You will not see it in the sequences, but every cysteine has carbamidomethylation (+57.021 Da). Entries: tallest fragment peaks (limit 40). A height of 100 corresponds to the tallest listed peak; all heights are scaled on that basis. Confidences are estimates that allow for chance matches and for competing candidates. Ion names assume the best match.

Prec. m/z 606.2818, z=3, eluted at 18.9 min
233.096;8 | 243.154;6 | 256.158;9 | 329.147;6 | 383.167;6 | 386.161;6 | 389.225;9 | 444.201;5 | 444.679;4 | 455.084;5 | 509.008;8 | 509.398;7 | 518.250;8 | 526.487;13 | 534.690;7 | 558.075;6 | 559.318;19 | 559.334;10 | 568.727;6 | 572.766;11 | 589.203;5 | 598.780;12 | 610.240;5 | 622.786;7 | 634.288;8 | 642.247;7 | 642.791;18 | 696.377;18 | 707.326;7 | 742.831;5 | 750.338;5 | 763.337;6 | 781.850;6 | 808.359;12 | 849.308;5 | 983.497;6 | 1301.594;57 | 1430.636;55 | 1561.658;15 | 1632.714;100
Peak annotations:
y6 559.318
y7 696.377
y10 983.497
y12^2+ 622.786
y13 1301.594
y14 1430.636
y15 1561.658
y16 1632.714
y13-NH3^2+ 642.791
y16-NH3^2+ 808.359
Best candidate: AIAMEGTCTGEHGIGQGK (90%)
Intensity explained: 59%
Bonds covered: 8 of 17
Source protein: D-lactate dehydrogenase (cytochrome) (BruAb1_1405, Q57C99)
Residues: 416-433
Protein's organism: Brucella abortus

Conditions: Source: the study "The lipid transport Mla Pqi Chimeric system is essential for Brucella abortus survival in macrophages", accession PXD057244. Taxon: Brucella abortus. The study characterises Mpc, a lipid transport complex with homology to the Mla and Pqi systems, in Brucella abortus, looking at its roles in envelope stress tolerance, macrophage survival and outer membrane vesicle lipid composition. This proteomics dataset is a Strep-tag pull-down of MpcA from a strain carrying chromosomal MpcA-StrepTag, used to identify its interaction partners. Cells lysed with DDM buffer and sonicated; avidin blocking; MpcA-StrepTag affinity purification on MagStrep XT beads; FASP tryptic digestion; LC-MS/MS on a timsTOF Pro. Experimental condition: material: cell lysate; extract: Strep-tag affinity pull-down of MpcA (MagStrep XT beads). Enzyme used for proteolysis: trypsin. MS/MS acquired on timsTOF Pro.